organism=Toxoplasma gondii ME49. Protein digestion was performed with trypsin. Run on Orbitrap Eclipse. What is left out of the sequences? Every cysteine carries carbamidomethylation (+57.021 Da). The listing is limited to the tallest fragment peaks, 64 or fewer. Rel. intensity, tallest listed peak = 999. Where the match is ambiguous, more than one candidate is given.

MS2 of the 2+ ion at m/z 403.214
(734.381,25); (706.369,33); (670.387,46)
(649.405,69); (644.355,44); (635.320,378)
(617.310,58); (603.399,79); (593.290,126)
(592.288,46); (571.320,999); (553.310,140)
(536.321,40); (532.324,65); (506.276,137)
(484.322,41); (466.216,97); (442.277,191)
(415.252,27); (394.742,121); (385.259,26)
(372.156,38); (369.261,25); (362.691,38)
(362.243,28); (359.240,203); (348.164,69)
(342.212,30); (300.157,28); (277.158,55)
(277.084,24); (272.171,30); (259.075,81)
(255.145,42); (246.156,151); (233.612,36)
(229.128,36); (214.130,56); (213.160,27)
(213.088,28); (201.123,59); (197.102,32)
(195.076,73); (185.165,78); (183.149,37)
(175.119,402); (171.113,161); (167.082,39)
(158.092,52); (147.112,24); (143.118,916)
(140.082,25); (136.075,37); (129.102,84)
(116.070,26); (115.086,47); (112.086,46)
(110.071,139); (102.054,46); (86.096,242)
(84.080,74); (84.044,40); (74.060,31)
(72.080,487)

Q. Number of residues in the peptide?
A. The peptide has 7 residues.

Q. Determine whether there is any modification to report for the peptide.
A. Yes. To be listed: oxidation on M4.

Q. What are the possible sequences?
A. AVEM[+15.9949]LAR
Chance of being right: 0.99

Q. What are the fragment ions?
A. 175.119 y(1); 246.156 y(2); 359.240 y(3); 506.276 y(4); 635.320 y(5); 734.381 y(6); 171.113 b(2); 300.157 b(3); 158.092 y(1)-NH3; 229.128 y(2)-NH3; 342.212 y(3)-NH3; 442.277 y(4)-CH4SO; 571.320 y(5)-CH4SO; 617.310 y(5)-H2O; 670.387 y(6)-CH4SO; 143.118 a(2); 259.075 internal-EM[+15.9949]-H2O; 277.084 internal-EM[+15.9949]; 72.080 immonium V; 84.044 immonium E-H2O; 86.096 immonium L/I; 102.054 immonium E; 112.086 immonium R-NH3

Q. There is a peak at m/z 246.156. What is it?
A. m/z 246.156 represents y(2), namely the last 2 residues (AR), charge 1+.

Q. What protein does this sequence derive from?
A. Serine aminopeptidase S33 domain-containing protein (TGME49_286580, S8F5C0), residues 213 to 219.